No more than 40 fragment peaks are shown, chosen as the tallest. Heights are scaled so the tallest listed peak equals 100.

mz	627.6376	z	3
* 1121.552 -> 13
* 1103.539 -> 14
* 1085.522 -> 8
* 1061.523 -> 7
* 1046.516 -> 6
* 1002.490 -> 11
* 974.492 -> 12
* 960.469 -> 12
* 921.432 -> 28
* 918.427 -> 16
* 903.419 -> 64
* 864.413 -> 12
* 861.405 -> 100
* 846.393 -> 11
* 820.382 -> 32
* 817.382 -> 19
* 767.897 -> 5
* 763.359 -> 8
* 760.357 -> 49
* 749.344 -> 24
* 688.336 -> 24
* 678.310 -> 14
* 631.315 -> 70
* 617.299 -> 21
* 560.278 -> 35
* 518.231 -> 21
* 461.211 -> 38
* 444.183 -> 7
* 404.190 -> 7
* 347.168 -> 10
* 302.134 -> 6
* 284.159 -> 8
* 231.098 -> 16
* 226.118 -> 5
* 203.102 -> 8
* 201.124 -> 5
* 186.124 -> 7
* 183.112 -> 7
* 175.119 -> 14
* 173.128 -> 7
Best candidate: [Carbamidomethyl]-KYEAEAATVTEAVNGDR - long shot or K[Carbamidomethyl]YEAEAATVTEAVNGDR - long shot or KYEAE[Carbamidomethyl]AATVTEAVNGDR - long shot or KYE[Carbamidomethyl]AEAATVTEAVNGDR - long shot
The fragments leave the site open.
Ions assigned (top candidate): 175.12 (y(1)), 347.17 (y(3)), 461.21 (y(4)), 560.28 (y(5)), 631.32 (y(6)), 760.36 (y(7)), 861.41 (y(8)), 960.47 (y(9)), 1061.52 (y(10)), 186.12 (b(1)), 678.31 (b(5)), 749.34 (b(6)), 820.38 (b(7)), 921.43 (b(8)), 1121.55 (b(10)), 444.18 (y(4)-NH3), 903.42 (b(8)-H2O), 1002.49 (b(9)-H2O), 1103.54 (b(10)-H2O), 173.13 (int TV-CO), 183.11 (int TV-H2O), 201.12 (int TV), 203.10 (int TE-CO), 231.10 (int TE), 302.13 (int TEA)

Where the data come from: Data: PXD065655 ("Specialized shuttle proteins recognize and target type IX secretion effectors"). The material is from Flavobacterium johnsoniae. Experimental condition: strain: CJ1827 (streptomycin-resistant derivative of ATCC 17061); material: cell lysate; medium: Casitone Yeast Extract (CYE); extract: anti-GFP co-immunoprecipitation after DSSO cross-linking. The digestion used trypsin. Data were collected on Q Exactive Plus. Note that fragments of known charge are reported as if singly charged.